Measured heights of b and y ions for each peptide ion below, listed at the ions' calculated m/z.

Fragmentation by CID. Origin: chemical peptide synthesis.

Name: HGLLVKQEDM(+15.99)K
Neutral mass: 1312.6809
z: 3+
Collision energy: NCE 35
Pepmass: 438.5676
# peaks
147.11[30] <y1>
195.09[50] <b2>
211.13[20] <b4^2>
294.15[589] <y2>
308.17[70] <b3>
324.71[130] <b6^2>
333.64[70] <y5^2>
388.74[90] <b7^2>
397.69[80] <y6^2>
409.18[230] <y3>
421.26[390] <b4>
447.22[30] <y7^2>
453.26[40] <b8^2>
503.77[60] <y8^2>
510.78[999] <b9^2>
520.32[420] <b5>
538.22[100] <y4>
560.31[60] <y9^2>
584.29[60] <b10^2>
588.82[260] <y10^2>
648.42[160] <b6>
666.28[130] <y5>
794.37[30] <y6>

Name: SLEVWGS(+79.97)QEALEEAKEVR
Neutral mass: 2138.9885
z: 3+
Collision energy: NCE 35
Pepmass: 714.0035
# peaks
274.19[20] <y2>
301.68[10] <y5^2>
330.17[140] <b3>
403.23[50] <y3>
429.23[140] <b4>
430.73[80] <y7^2>
487.27[30] <y8^2>
522.79[40] <y9^2>
531.32[10] <y4>
587.31[60] <y10^2>
602.36[50] <y5>
615.31[110] <b5>
651.34[130] <y11^2>
672.34[70] <b6>
731.40[40] <y6>
734.84[90] <y12^2>
763.35[340] <y13^2>
856.39[999] <y14^2>
860.45[40] <y7>
869.39[10] <b15^2>
905.92[300] <y15^2>
933.91[20] <b16^2>
970.44[350] <y16^2>
973.53[20] <y8>
1026.99[50] <y17^2>
1044.57[20] <y9>

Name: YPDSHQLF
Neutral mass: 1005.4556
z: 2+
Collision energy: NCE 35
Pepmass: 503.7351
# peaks
166.09[130] <y1>
261.12[90] <b2>
279.17[130] <y2>
300.62[70] <b5^2>
316.16[20] <y5^2>
364.65[250] <b6^2>
373.68[20] <y6^2>
376.15[50] <b3>
407.23[999] <y3>
421.20[849] <b7^2>
422.20[599] <y7^2>
463.18[30] <b4>
544.29[10] <y4>
600.24[130] <b5>
631.32[50] <y5>
728.30[300] <b6>
746.35[200] <y6>
841.38[260] <b7>
843.40[170] <y7>

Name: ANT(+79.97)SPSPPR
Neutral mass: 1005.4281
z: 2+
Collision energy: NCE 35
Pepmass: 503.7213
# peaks
175.12[20] <y1>
186.09[80] <b2>
272.17[40] <y2>
277.16[60] <y5^2>
320.67[20] <y6^2>
367.10[100] <b3>
369.22[430] <y3>
454.13[140] <b4>
456.26[80] <y4>
468.20[50] <y8^2>
553.31[999] <y5>
638.22[130] <b6>
640.34[220] <y6>
821.36[60] <y7>

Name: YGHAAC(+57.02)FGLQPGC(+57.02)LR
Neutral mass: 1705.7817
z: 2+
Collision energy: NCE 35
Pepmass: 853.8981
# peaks
288.20[20] <y2>
358.15[90] <b3>
422.23[20] <y7^2>
429.19[90] <b4>
448.23[30] <y3>
500.23[120] <b5>
505.26[30] <y4>
553.25[10] <b10^2>
601.77[20] <b11^2>
602.31[999] <y5>
630.28[30] <b12^2>
639.81[10] <y11^2>
660.26[130] <b6>
675.33[20] <y12^2>
710.30[10] <b13^2>
730.37[270] <y6>
743.86[709] <y13^2>
766.84[20] <b14^2>
772.37[60] <y14^2>
807.32[150] <b7>
843.45[70] <y7>
864.35[30] <b8>
900.47[240] <y8>
977.43[210] <b9>
1047.54[260] <y9>
1105.49[759] <b10>
1202.54[20] <b11>
1207.57[300] <y10>
1278.61[310] <y11>
1349.65[190] <y12>
1419.59[20] <b13>
1532.68[40] <b14>

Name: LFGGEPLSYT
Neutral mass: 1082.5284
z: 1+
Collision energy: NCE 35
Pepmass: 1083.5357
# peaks
370.16[10] <y3>
504.25[40] <b5>
580.30[849] <y5>
601.30[50] <b6>
709.34[30] <y6>
714.38[270] <b7>
766.36[20] <y7>
801.41[300] <b8>
823.38[90] <y8>
964.48[999] <b9>
970.45[20] <y9>

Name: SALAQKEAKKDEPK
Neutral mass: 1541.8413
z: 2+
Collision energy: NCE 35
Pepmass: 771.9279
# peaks
244.17[114] <y2>
272.16[76] <b3>
343.20[63] <b4>
373.21[76] <y3>
471.26[101] <b5>
472.76[51] <y8^2>
488.24[164] <y4>
528.31[63] <b10^2>
536.80[76] <y9^2>
616.33[253] <y5>
636.35[354] <y11^2>
650.35[531] <b12^2>
692.89[392] <y12^2>
698.88[152] <b13^2>
728.39[354] <b7>
744.43[63] <y6>
815.46[392] <y7>
927.53[278] <b9>
944.50[506] <y8>
1055.62[405] <b10>
1072.60[291] <y9>
1170.65[519] <b11>
1200.66[51] <y10>
1271.70[63] <y11>
1299.69[999] <b12>